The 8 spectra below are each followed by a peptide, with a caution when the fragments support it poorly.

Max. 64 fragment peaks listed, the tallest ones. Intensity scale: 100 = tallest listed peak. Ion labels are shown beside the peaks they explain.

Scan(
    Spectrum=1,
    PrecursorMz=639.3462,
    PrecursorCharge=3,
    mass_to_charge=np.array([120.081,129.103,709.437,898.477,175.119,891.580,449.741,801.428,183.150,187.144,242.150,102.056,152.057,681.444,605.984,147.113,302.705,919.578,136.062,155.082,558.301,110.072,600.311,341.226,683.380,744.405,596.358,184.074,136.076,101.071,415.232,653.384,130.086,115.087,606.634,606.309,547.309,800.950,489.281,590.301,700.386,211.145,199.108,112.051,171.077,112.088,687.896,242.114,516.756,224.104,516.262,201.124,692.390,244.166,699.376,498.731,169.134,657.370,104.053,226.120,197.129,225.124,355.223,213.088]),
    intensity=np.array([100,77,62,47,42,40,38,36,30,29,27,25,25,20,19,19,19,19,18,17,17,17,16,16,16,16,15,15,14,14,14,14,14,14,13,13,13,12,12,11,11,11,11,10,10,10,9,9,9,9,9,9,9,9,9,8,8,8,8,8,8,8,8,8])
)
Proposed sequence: not identified

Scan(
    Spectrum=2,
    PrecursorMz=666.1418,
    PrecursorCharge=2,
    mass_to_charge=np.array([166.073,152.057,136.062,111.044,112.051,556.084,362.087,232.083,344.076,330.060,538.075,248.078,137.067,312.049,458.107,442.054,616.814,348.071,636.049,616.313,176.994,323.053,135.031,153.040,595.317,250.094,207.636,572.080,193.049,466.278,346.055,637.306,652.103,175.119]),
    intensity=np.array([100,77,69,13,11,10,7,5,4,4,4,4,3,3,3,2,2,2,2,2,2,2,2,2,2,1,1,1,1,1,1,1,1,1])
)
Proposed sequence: unassigned

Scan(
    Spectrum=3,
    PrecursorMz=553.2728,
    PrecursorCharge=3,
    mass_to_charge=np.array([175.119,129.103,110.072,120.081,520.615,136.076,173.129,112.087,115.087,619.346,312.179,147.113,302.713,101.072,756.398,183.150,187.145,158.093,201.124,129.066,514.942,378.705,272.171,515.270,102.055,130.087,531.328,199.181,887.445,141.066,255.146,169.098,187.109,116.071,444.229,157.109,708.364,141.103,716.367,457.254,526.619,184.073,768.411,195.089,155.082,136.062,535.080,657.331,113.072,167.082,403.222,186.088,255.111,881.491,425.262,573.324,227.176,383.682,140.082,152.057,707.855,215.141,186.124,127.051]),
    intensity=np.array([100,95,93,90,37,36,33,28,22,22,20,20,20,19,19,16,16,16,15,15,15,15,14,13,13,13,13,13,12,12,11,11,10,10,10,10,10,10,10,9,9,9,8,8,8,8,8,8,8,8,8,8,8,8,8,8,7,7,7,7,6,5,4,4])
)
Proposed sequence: none found

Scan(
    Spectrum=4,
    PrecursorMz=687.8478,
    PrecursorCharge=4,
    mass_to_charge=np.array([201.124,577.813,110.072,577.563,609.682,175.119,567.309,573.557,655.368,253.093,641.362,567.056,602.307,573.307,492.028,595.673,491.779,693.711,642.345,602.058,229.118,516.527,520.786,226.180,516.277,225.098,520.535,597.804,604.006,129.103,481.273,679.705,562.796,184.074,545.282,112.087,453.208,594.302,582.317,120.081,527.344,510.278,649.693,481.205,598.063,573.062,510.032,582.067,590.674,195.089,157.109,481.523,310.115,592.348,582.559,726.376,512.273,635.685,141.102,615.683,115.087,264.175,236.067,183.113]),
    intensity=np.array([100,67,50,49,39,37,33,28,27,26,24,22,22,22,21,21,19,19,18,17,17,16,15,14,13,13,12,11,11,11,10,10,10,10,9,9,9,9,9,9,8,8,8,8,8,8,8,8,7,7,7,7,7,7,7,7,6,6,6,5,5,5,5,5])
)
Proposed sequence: none found

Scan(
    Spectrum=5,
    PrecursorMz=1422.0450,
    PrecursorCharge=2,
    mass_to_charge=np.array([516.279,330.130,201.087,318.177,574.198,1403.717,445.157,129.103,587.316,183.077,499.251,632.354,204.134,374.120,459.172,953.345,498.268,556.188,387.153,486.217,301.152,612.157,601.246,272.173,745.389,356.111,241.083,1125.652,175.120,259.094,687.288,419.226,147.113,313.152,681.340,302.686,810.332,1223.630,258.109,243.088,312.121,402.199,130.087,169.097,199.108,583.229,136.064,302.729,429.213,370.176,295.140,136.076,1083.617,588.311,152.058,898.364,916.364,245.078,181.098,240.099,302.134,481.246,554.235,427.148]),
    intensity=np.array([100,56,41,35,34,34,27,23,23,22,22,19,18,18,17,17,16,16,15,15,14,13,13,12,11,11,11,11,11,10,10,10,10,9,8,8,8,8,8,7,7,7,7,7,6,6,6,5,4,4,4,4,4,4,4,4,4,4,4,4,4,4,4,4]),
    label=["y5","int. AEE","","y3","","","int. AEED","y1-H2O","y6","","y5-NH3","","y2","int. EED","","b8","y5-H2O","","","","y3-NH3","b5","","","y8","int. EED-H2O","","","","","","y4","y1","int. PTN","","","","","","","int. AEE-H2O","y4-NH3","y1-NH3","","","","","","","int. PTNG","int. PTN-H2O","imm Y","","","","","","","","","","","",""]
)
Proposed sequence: S(ph)AEEDLIDYS(ph)DDELNNDSAAPTNGK, 0.45; or S(ph)AEEDLIDYSDDELNNDS(ph)AAPTNGK, 0.40
The doubt is over which residue is modified.

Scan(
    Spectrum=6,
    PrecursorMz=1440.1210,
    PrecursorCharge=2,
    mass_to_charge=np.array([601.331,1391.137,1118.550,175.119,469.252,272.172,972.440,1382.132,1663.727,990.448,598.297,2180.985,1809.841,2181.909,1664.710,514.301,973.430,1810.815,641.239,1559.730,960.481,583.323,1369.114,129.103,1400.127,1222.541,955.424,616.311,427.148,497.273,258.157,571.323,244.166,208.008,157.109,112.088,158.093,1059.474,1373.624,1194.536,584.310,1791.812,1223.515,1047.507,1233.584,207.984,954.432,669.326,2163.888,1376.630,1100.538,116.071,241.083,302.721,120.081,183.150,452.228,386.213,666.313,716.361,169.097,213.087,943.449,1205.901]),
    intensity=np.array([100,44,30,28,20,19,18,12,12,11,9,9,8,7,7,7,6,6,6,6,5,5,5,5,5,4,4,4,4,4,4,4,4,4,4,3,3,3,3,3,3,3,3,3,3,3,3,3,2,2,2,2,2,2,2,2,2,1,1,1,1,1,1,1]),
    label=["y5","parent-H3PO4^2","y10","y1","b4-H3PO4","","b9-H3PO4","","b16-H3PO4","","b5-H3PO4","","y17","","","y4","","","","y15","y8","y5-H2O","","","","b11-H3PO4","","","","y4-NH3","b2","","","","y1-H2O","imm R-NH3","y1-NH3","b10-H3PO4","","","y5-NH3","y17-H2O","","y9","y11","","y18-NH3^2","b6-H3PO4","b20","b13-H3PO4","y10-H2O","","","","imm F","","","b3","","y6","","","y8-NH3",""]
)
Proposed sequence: RTQT(ph)EATSDSYPGTADASPFDSPLER, 0.45; or RTQTEATSDS(ph)YPGTADASPFDSPLER, 0.40; or RTQTEATS(ph)DSYPGTADASPFDSPLER, 0.05
The doubt is over which residue is modified.

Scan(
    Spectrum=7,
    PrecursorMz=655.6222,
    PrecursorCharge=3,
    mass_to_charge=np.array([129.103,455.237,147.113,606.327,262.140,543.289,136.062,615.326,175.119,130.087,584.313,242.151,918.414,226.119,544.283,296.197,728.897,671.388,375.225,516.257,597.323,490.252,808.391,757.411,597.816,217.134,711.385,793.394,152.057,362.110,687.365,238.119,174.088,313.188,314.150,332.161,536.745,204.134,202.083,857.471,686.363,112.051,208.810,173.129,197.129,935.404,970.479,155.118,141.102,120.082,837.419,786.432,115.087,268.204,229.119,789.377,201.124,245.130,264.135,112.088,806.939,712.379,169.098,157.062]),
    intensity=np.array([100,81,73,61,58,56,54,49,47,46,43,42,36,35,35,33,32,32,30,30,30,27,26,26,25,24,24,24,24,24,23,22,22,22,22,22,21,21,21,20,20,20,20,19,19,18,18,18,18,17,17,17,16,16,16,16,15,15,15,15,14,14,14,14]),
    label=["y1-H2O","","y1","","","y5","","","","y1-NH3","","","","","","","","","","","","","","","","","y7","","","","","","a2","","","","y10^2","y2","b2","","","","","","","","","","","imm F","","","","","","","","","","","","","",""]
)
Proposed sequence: NSPFSMASAPPS(ph)PAPQNGK, 0.85; or NSPFSMAS(ph)APPSPAPQNGK, 0.05
The doubt is over which residue is modified.
Modifications: phosphorylation on S12
Backbone bonds with an ion: 6 of 18

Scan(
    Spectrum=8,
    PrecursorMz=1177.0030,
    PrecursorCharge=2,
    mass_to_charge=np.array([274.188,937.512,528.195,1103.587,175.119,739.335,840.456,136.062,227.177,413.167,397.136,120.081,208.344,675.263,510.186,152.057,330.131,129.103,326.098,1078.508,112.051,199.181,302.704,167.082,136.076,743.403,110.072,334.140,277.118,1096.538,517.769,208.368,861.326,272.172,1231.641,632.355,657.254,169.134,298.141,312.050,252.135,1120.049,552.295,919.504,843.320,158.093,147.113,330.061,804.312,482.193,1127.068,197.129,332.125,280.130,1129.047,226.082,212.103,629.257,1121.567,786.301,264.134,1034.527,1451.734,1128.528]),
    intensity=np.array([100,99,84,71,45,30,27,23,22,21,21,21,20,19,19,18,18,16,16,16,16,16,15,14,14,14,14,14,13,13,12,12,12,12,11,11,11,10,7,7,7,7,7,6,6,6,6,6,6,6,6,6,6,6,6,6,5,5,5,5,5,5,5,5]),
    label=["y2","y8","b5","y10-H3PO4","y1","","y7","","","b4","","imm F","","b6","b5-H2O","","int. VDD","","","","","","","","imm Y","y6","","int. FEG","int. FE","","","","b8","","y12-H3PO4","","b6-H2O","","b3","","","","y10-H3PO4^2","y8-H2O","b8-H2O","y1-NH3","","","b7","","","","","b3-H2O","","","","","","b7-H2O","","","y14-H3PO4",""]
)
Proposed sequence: (pyro)-QSVDDFEGYGAPS(ph)PPPKEDVR, 0.99
Modifications: cyclisation to pyroglutamate on the N-terminus and phosphorylation on S13
Backbone bonds with an ion: 11 of 20

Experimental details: Sample species: Neurospora crassa. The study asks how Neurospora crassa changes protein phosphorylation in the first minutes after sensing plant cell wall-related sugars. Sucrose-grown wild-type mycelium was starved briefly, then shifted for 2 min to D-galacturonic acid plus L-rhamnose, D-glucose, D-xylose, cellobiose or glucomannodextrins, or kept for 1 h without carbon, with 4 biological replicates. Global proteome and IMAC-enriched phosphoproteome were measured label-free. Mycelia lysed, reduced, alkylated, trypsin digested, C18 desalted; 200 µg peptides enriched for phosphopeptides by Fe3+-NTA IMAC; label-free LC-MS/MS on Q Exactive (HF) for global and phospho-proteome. Digested with trypsin.